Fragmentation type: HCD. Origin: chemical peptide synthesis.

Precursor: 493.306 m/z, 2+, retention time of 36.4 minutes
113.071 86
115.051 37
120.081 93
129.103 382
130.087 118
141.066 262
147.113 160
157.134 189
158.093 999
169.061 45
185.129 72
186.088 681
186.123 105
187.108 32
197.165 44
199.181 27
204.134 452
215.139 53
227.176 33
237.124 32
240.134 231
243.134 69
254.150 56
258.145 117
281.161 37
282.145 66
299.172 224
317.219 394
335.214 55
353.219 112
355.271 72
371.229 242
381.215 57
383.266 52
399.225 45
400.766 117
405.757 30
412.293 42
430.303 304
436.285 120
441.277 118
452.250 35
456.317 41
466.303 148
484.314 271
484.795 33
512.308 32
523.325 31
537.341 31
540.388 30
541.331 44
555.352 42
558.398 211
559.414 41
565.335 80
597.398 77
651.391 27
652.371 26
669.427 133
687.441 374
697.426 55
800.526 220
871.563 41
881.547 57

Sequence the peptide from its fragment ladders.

The 2+ precursor at m/z 493.306 corresponds to a neutral mass of 984.597 Da.

The y-ion series, read from the C-terminus, with a start of 19.018 (water plus a proton):
y1 147.113: +128.095 = K
y2 204.134: +57.021 = G
y3 317.219: +113.085 = L/I
y4 430.303: +113.084 = L/I
y5 558.398: +128.095 = K
y6 687.441: +129.043 = E
y7 800.526: +113.085 = L/I
y8 871.563: +71.037 = A
From the last y ion to the whole peptide (MH+): 114.04 = N

Stepping through the b ions from the N-terminus, beginning from a proton (1.007):
b2 186.088: +185.081 = maybe A + N, or G + Q; order not shown
b3 299.172: +113.084 = L/I

Assigned peptide NAIEKLLGK, theoretical mass 984.597 Da. The masses do not tell L from I, so that choice is not read from the ladders.

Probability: 0.99
Peaks accounted for: y1 +K at 147.113 | y2 +G at 204.134 | y3 +L at 317.219 | y4 +L at 430.303 | y5 +K at 558.398 | y6 +E at 687.441 | y7 +I at 800.526 | y7^2 at 400.766 | y8 +A at 871.563 | y8^2 at 436.285 | b2 +NA at 186.088 | b3 +I at 299.172 | y1-H2O at 129.103 | y1-NH3 at 130.087 | y2-H2O at 186.123 | y2-NH3 at 187.108 | y4-H2O at 412.293 | y6-H2O at 669.427 | b2-NH3 at 169.061 | b3-H2O at 281.161 | b3-NH3 at 282.145 | b6-NH3 at 652.371 | a2 at 158.093 | precursor-NH3^2 at 484.795 | internal AI-CO at 157.134 | internal AI at 185.129 | internal LL-CO at 199.181 | internal IE-CO at 215.139 | internal LL at 227.176 | internal EK-H2O at 240.134 | internal IE at 243.134 | internal EK at 258.145 | internal IEK-H2O at 353.219 | internal KLL at 355.271 | internal IEK at 371.229 | internal IEKL at 484.314